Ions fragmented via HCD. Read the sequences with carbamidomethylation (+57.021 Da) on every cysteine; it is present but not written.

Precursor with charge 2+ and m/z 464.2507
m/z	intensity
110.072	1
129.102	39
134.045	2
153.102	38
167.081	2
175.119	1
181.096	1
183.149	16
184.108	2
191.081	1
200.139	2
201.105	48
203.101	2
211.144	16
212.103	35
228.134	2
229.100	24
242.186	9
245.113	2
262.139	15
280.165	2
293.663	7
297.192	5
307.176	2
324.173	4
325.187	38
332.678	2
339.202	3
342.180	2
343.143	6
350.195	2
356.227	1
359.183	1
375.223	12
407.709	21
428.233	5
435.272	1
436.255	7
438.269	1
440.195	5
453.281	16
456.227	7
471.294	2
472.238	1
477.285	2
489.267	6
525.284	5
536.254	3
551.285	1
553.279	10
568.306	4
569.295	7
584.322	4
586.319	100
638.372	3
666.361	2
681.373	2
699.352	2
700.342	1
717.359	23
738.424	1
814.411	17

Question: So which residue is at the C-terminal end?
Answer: Residue: aspartate (D).

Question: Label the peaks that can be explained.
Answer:
586.32	y5
201.11	internal-PM-CO
325.19	internal-PNL
212.10	internal-PN
229.10	internal-PM
717.36	y6
407.71	y7++
814.41	y7
453.28	internal-PNLK
211.14	b2
183.15	a2
262.14	y2
375.22	y3
553.28	b5
242.19	internal-LK
456.23	internal-MPNL
293.66	y5++
569.30	y5-NH3
343.14	internal-MPN
489.27	y4
440.20	internal-PMPN
525.28	a5
324.17	b3-H2O
568.31	y5-H2O
536.25	b5-NH3
638.37	a6
699.35	y6-H2O
184.11	internal-PN-CO
681.37	internal-PMPNLK
342.18	b3
228.13	internal-NL
200.14	internal-NL-CO
134.05	y1
666.36	b6
245.11	y2-NH3
359.18	y6++
356.23	internal-NLK
472.24	y4-NH3

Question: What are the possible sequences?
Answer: LPMPNLKD
Probability correct: 99%
Competing matches: none close